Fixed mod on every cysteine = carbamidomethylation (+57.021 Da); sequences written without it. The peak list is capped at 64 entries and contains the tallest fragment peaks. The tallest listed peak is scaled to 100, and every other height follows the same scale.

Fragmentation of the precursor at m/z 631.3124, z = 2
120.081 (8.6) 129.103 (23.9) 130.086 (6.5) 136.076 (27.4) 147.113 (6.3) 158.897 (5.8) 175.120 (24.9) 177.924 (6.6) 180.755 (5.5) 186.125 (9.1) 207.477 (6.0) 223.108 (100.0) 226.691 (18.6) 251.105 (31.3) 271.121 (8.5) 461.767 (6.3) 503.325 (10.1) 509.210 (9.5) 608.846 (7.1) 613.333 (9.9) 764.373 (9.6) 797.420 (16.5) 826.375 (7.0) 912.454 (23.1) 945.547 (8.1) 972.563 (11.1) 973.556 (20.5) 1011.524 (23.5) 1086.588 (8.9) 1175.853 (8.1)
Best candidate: SYVDMYLKDK
Assignment confidence: 99%
PTMs: none; Molecular formula: C57H88N12O18S; Precursor error: +3.3 ppm; Explained intensity: 59%; Cleavages seen: 5 of 9; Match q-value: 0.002; From protein: DNA topoisomerase 2-alpha (TOP2A, P11388); Position in protein: 269-278; Organism: Homo sapiens; Order not fixed by the main ion series: S1-Y2, M5-Y6, L7-D9
Assigned peaks: 129.10 [y1-H2O+]; 130.09 [y1-NH3+]; 136.08 [Imm-Y]; 147.11 [y1+]; 223.11 [a2+]; 251.11 [b2+]; 503.33 [y4+]; 509.21 [int(YVDM)]; 797.42 [y6+]; 912.45 [y7+]; 1011.52 [y8+]

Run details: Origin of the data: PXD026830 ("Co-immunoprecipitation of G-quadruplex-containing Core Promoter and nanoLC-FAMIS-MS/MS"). Sample species: Homo sapiens. The study asks how G-quadruplex structures in core promoter DNA influence transcription by identifying nuclear proteins that bind a biotin-labeled G4-forming core promoter DNA. Pull-downs with HEK293T nuclear extract were done with or without the G4-stabilizing ligand TMPyP4 (20 µM). Sample conditions: strain: HEK293T; material: nuclear extract; extract: pull-down with biotinylated G4-containing core promoter DNA; treatment: vehicle (DMSO). Proteolysis was carried out with trypsin. Measured on Orbitrap Exploris 480 (HCD).